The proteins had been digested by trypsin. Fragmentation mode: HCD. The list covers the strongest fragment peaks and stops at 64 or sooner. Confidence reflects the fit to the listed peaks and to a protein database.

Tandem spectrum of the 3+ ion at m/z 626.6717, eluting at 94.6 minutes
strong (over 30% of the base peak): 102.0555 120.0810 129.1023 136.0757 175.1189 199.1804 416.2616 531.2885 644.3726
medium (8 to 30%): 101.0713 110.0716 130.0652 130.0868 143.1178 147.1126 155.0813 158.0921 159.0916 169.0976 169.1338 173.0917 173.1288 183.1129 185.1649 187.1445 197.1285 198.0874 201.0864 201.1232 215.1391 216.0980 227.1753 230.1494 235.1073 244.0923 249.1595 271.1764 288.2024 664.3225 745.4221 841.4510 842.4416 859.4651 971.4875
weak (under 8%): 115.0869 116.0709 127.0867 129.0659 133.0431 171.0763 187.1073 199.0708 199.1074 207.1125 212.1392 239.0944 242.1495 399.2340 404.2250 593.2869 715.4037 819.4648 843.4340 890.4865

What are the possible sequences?
LLTKYAEAENTIDQLR - very high

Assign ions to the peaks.
175.12 (y1); 288.20 (y2); 416.26 (y3); 531.29 (y4); 644.37 (y5); 745.42 (y6); 859.47 (y7); 227.18 (b2); 819.46 (b7); 158.09 (y1-NH3); 271.18 (y2-NH3); 399.23 (y3-NH3); 841.45 (y7-H2O); 842.44 (y7-NH3); 971.49 (y8-NH3); 843.43 (b15-H2O++); 199.18 (a2); 173.09 (internal AE-CO); 187.14 (internal LT-CO); 197.13 (internal LT-H2O); 198.09 (internal NT-H2O); 201.09 (internal AE); 207.11 (internal YA-CO); 212.14 (internal TK-H2O); 215.14 (internal LT); 216.10 (internal NT); 230.15 (internal TK); 235.11 (internal YA); 242.15 (internal QL); 244.09 (internal EN); 101.07 (immonium Q); 102.06 (immonium E); 136.08 (immonium Y)

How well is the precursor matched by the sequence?
With a calculated m/z of 626.6704, the error comes to +2.0 ppm.

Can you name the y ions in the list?
y1, y2, y3, y4, y5, y6 and y7.